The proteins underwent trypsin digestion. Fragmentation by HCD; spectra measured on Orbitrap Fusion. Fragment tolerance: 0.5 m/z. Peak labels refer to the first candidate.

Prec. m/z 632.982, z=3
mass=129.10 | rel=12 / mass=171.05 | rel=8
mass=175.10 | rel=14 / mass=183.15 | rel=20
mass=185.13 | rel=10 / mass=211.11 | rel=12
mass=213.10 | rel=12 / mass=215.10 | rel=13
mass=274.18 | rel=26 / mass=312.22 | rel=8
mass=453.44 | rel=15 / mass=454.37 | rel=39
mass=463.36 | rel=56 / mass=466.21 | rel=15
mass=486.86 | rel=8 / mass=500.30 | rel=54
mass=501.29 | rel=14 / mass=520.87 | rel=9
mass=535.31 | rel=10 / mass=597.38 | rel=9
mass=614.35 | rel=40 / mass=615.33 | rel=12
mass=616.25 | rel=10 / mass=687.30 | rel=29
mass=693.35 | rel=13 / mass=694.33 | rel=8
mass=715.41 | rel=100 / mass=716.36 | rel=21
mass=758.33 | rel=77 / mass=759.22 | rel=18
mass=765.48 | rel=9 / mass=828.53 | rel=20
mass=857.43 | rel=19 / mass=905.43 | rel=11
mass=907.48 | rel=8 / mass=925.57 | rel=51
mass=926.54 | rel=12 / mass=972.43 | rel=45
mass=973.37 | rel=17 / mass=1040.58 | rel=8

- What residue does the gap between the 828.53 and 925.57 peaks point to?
  Delta = 97.04; match: proline (P) (residue mass 97.05).

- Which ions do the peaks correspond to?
  129.10 b3(2+)
175.10 y1
183.15 b2-17
274.18 y2
463.36 y8(2+)
486.86 b10(2+)
500.30 y4
520.87 y9(2+)
535.31 b11(2+)
614.35 y5
615.33 y5 iso1
687.30 b7
715.41 y6
716.36 y6 iso1
758.33 b8
759.22 b8 iso1
828.53 y7
857.43 b9
907.48 y8-18
925.57 y8
926.54 y8 iso1
972.43 b10
973.37 b10 iso1
1040.58 y9

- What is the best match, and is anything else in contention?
  #1 KAGDEDAAVDPLTNPEVR (firm)

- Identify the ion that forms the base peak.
  m/z 715.41 is labelled y6, which refers to the last 6 residues (TNPEVR), charge 1+.

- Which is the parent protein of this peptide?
  Lipoprotein (N4G62_15235, A0ABU5LTX6, Sphingomonas sanguinis), residues 168 to 185.